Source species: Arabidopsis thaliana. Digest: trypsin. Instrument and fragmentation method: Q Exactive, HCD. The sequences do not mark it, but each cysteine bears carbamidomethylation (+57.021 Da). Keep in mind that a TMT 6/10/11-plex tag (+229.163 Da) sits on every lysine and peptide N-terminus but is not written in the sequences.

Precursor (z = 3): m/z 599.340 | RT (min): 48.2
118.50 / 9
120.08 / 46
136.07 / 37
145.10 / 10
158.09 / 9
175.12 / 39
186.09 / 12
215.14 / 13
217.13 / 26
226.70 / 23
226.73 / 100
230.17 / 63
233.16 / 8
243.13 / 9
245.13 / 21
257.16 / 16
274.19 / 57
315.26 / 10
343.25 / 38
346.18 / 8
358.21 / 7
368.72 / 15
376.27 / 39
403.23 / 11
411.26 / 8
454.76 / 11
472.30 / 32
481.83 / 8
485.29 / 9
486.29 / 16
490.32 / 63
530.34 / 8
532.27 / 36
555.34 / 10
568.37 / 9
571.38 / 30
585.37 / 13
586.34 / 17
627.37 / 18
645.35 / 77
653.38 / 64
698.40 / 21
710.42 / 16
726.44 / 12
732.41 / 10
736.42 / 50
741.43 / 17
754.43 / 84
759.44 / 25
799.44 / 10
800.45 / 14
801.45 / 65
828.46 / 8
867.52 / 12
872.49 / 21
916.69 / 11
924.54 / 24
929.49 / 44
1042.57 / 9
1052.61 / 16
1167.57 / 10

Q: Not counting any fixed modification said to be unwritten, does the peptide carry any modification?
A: Modifications to report: none.

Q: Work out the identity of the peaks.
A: 120.08 -> Imm-F | 136.07 -> Imm-Y | 158.09 -> y_1-NH3+ | 175.12 -> y_1+ | 186.09 -> GAG internal | 215.14 -> TL internal | 230.17 -> cleaved tag | 243.13 -> IE internal | 257.16 -> y_2-NH3+ | 274.19 -> y_2+ | 315.26 -> a_1+ | 343.25 -> b_1+ | 403.23 -> y_3+ | 490.32 -> b_2+ | 532.27 -> y_4+ | 645.35 -> y_5+ | 653.38 -> b_3+ | 726.44 -> a_4+ | 736.42 -> b_4-H2O+ | 754.43 -> b_4+ | 801.45 -> y_7+ | 867.52 -> b_5+ | 872.49 -> y_8+ | 924.54 -> b_6+ | 929.49 -> y_9+ | 1042.57 -> y_10+ | 1052.61 -> b_8+

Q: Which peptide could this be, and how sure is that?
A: LFYTLGAGVIEEVR (confidence 0.99)

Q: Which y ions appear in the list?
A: y1, y2, y3, y4, y5, y7, y8, y9 and y10.

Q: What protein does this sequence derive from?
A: Oligouridylate-binding protein 1A (UBP1A, Q9SYG4), residues 288 to 301 (other genes whose proteins hold it: 2).

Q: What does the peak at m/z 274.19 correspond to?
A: What appears at m/z 274.19 is y_2+, namely the last 2 residues (VR), charge 1+.